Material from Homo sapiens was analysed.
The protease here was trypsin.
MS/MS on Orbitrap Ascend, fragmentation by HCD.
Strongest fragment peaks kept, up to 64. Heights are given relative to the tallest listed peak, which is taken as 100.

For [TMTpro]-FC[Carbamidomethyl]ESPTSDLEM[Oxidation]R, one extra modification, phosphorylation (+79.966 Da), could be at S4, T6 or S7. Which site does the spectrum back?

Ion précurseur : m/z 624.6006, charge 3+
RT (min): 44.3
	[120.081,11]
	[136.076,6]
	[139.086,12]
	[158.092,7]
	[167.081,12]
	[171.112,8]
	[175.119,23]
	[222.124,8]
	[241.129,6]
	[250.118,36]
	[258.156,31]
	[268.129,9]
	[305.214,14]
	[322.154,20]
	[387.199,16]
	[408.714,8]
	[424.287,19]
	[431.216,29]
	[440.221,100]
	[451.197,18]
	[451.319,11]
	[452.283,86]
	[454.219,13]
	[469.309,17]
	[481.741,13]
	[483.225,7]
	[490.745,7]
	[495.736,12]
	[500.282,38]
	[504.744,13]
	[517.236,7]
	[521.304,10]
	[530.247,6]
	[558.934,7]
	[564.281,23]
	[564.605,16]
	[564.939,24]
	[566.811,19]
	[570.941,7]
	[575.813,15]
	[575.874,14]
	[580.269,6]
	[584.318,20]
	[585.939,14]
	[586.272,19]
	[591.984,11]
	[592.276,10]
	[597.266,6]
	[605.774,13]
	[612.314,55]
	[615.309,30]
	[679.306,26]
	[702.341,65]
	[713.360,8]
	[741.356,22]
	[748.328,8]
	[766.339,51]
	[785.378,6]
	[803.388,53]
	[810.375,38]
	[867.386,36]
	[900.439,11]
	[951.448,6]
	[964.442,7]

Modification at S4 explains y7 at 867.386 and y8 at 964.442; modification at T6 does not. y6 at 766.339, y7 at 867.386 and y8 at 964.442: consistent with S4, not with S7. The modified residue is S4: [TMTpro]-FC[Carbamidomethyl]ES[Phospho]PTSDLEM[Oxidation]R.

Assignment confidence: 99%
Peaks accounted for: 175.119 [y1]; 322.154 [y2]; 451.197 [y3]; 564.281 [y4]; 679.306 [y5]; 766.339 [y6]; 867.386 [y7]; 964.442 [y8]; 452.283 [b1]; 612.314 [b2]; 741.356 [b3]; 158.092 [y1-NH3]; 258.156 [y2-CH4SO]; 387.199 [y3-CH4SO]; 500.282 [y4-CH4SO]; 615.309 [y5-CH4SO]; 702.341 [y6-CH4SO]; 748.328 [y6-H2O]; 803.388 [y7-CH4SO]; 900.439 [y8-CH4SO]; 517.236 [y9-H3PO4(2+)]; 810.375 [b4-H3PO4]; 424.287 [a1]; 584.318 [a2]; 713.360 [a3]; 120.081 [imm(F)]; 305.214 [tag ion]